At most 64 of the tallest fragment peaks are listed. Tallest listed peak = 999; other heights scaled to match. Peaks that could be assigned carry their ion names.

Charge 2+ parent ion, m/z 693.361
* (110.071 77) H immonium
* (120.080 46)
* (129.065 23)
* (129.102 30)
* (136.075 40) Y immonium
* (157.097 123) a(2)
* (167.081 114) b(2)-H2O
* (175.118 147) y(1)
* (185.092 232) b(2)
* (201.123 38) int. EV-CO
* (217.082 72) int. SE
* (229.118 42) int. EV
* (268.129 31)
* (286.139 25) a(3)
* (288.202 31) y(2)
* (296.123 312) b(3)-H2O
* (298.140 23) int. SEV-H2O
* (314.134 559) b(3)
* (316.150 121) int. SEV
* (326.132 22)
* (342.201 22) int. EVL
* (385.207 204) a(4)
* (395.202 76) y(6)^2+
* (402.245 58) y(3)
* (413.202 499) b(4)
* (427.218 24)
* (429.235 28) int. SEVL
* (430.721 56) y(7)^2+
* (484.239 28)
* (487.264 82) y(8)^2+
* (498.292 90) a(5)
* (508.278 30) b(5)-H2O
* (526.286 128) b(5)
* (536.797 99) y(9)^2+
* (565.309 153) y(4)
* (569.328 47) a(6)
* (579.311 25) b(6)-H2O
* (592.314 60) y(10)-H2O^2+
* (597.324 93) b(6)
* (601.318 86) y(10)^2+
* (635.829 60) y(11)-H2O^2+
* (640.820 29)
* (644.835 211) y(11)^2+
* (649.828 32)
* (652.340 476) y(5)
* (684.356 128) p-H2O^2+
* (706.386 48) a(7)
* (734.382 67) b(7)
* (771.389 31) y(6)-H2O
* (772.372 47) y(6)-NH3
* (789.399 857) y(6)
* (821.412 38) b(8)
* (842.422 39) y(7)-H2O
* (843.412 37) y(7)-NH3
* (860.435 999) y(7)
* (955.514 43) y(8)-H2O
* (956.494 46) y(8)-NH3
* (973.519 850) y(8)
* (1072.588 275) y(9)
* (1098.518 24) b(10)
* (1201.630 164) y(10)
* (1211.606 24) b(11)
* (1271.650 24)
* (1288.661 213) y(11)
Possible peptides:
1) PSEVLAHSYNLR, probability 99%
Mods: none
Molecular formula: C61H96N18O19
Calculated monoisotopic mass: 1384.7099 Da
Cleavage: one end was not made by the enzyme
Stretches of unproven order: none

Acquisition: Recorded for this sample: organism: Glycine max; material: soybean protein isolate; extract: alkaline extraction, acid precipitation, soluble at pH 7.2, ultrafiltration 3 kDa. Protein cleavage by trypsin. Setup: Orbitrap Exploris 480, HCD.